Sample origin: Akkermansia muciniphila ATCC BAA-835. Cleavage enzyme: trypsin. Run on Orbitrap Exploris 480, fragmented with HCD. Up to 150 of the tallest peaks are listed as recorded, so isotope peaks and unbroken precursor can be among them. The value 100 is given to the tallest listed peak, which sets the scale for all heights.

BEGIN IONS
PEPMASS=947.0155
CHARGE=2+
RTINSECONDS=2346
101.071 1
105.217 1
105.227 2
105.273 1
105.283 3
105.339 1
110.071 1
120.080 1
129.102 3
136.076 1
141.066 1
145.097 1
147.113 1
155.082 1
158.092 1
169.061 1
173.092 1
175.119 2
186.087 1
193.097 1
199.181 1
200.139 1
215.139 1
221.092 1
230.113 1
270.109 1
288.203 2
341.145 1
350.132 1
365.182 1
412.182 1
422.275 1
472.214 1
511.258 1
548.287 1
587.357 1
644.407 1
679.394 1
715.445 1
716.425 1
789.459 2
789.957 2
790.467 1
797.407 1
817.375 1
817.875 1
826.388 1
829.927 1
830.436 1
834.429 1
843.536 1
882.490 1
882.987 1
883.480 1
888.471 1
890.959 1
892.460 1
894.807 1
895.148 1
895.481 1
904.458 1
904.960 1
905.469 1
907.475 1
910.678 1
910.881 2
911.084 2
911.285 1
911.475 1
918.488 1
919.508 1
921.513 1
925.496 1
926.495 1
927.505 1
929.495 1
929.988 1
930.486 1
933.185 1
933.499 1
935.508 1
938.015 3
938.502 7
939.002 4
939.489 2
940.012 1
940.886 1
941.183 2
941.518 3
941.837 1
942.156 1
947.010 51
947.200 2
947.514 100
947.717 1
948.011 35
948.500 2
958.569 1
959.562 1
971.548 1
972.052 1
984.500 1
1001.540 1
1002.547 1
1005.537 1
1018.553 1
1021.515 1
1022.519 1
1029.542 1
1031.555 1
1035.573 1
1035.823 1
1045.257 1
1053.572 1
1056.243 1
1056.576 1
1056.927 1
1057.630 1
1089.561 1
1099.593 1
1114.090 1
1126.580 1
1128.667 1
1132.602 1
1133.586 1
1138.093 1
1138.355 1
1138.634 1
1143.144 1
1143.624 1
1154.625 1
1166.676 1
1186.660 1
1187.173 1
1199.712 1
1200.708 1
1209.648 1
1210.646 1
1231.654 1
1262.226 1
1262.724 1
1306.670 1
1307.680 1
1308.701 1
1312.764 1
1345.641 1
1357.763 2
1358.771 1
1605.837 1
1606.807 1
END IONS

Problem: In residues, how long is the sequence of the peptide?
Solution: 17 residues.

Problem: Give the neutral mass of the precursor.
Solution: (m/z − 1.00728) × 2 = 1892.016 Da.

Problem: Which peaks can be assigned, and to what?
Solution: 110.071 imm(H); 158.092 y1-NH3; 173.092 a2; 175.119 y1; 288.203 y2; 472.214 b4; 587.357 y5; 789.459 y14(2+); 789.957 y14(2+) iso1; 882.490 y16(2+); 882.987 y16(2+) iso1; 888.471 y8; 892.460 b8; 938.015 prec-H2O(2+); 938.502 prec-NH3(2+); 939.002 prec-NH3(2+) iso1; 947.010 prec(2+); 947.514 prec(2+) iso1; 948.011 prec(2+) iso2; 1005.537 b9; 1089.561 b10-NH3; 1209.648 y11; 1210.646 y11 iso1; 1306.670 b12; 1307.680 b12 iso1; 1308.701 y12; 1605.837 b15

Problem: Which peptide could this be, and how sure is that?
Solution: EADRIVHALTAELGELR
Match confidence: 99%

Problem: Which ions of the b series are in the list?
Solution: b4, b8, b9, b12 and b15.

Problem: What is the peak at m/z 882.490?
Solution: Peak at m/z 882.490, assigned y16(2+): the last 16 residues (ADRIVHALTAELGELR), charge 2+.

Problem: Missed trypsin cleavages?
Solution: 1 left uncut: after R4.

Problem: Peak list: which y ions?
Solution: y1, y2, y5, y8, y11, y12, y14 and y16.